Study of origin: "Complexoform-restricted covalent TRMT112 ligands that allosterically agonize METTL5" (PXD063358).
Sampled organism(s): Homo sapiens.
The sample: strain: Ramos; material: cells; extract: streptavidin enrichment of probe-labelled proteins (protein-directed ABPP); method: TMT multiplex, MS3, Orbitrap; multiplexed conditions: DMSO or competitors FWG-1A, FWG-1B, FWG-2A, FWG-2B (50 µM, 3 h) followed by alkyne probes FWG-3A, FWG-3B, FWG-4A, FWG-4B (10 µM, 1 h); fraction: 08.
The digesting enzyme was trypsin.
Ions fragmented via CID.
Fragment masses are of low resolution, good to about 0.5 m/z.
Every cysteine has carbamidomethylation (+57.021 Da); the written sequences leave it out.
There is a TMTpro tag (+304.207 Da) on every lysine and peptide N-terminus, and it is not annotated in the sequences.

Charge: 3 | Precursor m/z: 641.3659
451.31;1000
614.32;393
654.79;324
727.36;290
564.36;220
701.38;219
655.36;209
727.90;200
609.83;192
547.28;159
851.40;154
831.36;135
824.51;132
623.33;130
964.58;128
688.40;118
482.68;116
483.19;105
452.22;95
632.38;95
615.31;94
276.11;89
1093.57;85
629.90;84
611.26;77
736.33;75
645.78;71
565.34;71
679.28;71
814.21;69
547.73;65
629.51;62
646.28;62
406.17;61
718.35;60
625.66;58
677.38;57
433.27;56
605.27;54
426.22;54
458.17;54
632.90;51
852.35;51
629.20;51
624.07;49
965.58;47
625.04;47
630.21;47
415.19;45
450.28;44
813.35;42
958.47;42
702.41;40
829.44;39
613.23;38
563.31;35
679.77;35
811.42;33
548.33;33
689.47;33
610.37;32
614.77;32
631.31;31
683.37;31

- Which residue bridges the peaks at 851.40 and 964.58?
  Peak-to-peak difference 113.18; matches leucine or isoleucine (L/I), residue mass 113.08.

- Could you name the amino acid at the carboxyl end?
  Lysine, symbol K.

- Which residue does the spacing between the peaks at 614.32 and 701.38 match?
  It works out to 87.06, which fits serine (S) (residue mass 87.03).

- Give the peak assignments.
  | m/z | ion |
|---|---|
| 451.31 | y1 +K |
| 614.32 | y2 +Y |
| 701.38 | y3 +S |
| 829.44 | y4 +Q |
| 415.19 | y4²⁺ |
| 958.47 | y5 +E |
| 688.40 | b4 |
| 851.40 | b5 +Y |
| 426.22 | b5²⁺ |
| 964.58 | b6 +L |
| 482.68 | b6²⁺ |
| 1093.57 | b7 +E |
| 547.28 | b7²⁺ |
| 654.79 | b9²⁺ +QS |
| 683.37 | y3-H2O |
| 811.42 | y4-H2O |
| 727.36 | b10-H2O²⁺ |
| 452.22 | y1 M+1 |
| 689.47 | b4 M+1 |
| 702.41 | y3 M+1 |
| 852.35 | b5 M+1 |
| 965.58 | b6 M+1 |

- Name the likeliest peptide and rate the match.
  1. QALAYLEQSYK (99%)